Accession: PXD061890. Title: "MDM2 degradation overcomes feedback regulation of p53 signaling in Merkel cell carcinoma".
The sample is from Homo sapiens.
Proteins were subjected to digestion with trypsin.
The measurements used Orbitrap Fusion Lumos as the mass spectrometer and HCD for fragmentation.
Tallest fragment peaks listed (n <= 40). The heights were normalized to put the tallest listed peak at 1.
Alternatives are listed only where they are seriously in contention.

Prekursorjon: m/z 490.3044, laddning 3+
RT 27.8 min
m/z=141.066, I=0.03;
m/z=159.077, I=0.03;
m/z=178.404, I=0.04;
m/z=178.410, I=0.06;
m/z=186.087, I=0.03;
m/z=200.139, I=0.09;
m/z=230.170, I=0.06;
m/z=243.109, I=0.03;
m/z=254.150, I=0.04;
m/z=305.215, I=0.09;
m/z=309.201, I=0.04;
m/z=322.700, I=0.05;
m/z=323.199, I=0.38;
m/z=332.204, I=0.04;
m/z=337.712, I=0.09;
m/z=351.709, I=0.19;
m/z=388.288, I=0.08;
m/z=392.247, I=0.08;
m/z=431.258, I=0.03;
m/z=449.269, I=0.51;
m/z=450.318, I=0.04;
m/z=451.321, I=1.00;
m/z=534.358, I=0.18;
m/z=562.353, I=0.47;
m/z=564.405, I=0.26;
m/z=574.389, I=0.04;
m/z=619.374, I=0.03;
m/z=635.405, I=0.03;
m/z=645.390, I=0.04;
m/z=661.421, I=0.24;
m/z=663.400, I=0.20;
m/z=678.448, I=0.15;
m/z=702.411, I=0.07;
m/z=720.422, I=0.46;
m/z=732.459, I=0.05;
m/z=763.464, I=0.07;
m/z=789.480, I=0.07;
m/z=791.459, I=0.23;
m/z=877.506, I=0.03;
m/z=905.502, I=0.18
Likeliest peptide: [+304.2071]-SGLTGANIK[+304.2071] (toss-up); [+304.2071]-SGLTGANLK[+304.2071] (toss-up)
Annotation (best match):
451.32 y1
449.27 b2
562.35 b3
720.42 b5
564.41 y2
661.42 y3-NH3
791.46 b6
663.40 b4
905.50 b7
534.36 a3
678.45 y3
305.22 whole tag
392.25 b1
789.48 y5-NH3
763.46 a6
702.41 b5-H2O
732.46 y4-NH3
645.39 b4-H2O
159.08 int(TG)
431.26 b2-H2O
186.09 int(AN)
243.11 int(GAN)
877.51 a7
635.41 a4
141.07 int(TG-H2O)